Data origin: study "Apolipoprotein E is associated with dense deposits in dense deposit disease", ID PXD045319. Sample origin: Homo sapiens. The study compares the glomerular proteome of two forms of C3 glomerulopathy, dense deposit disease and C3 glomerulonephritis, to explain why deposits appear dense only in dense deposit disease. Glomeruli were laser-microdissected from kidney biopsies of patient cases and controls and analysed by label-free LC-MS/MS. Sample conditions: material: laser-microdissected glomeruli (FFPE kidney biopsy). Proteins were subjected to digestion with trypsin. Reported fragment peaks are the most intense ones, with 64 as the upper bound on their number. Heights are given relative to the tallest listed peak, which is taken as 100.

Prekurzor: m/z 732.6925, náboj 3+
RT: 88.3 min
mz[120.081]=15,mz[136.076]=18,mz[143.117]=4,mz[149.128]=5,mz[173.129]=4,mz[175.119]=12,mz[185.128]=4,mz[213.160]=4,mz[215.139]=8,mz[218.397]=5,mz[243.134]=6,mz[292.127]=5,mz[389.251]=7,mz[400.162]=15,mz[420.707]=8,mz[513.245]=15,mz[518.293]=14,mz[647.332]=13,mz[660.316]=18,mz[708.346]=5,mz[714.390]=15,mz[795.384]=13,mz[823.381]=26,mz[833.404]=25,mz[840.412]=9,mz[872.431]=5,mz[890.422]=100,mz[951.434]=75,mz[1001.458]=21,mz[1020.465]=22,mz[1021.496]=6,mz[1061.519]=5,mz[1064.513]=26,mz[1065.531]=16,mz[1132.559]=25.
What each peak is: 175.119 is y1 +R; 389.251 is y3 +TL; 518.293 is y4 +E; 647.332 is y5 +E; 833.404 is y7 +GE; 890.422 is y8 +G; 1132.559 is y10 +LE; 400.162 is b3 +N(+0.98)FH; 513.245 is b4 +I; 660.316 is b5 +F; 823.381 is b6 +Y; 951.434 is b7 +Q; 1064.513 is b8 +L; 1001.458 is y9-H2O; 795.384 is a6; 215.139 is int(TL); 243.134 is int(LE); 292.127 is int(YQ); 120.081 is immonium F; 136.076 is immonium Y
Interpretation: N(+0.98)FHIFYQLLEGGEEETLR (prob. 0.95)
Modified residues: deamidation on N1; Chemical formula: C100H146N24O32; Precursor error: +1.0 ppm; Share of listed intensity explained: 80%; Backbone bonds with an ion: 12 of 17; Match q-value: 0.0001; From protein: Unconventional myosin-Ic (MYO1C, O00159); Position in protein: 236-253; Residues the ladder does not order: N1-H3, L9-E10, G12-E13, T16-L17